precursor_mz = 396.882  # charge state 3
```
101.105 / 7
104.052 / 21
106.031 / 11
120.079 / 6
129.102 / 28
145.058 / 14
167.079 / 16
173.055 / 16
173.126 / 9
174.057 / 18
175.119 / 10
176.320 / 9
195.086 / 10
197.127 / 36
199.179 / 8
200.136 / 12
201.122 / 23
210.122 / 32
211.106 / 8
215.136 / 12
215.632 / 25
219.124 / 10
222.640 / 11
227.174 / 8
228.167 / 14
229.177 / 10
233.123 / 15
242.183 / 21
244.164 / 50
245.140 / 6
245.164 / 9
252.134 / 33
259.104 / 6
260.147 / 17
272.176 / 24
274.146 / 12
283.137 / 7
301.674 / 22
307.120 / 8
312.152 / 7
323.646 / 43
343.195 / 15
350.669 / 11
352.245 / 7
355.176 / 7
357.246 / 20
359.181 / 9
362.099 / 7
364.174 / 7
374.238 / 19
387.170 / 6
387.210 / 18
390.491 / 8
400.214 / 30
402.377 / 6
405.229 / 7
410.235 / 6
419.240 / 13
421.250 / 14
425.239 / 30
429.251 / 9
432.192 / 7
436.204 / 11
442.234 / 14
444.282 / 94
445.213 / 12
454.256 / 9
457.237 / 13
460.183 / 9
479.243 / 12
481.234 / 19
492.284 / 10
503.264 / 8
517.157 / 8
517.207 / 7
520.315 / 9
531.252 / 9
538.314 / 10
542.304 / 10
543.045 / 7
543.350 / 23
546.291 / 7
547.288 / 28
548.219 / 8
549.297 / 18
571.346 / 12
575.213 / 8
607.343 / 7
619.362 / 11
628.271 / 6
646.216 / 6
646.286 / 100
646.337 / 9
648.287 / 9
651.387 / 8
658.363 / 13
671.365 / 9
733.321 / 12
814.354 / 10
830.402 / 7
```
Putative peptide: VKGDMDVSLPK (0.75) / MKGDVDVSLPK (0.25)
Measured neutral mass: 1187.624 Da
Explained peaks (best match):
imm K 101.105
imm M 104.052
y1-H2O 129.102
b2 228.167
y2 244.164
y5(2+) 272.176
b6(2+) 323.646
y3 357.246
internal DMD 362.099
b7-H2O(2+) 364.174
b4 400.214
internal KGDM 432.192
y4 444.282
y9(2+) 481.234
a5 503.264
b5 531.252
y5 543.350
b6-H2O 628.271
b6 646.286

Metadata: The biological material was derived from Homo sapiens. Conditions of this sample: strain: HepaRG; material: differentiated HepaRG cells; genotype: vector control. The digest was prepared with trypsin. The instrument was 6550 iFunnel Q-TOF LC/MS.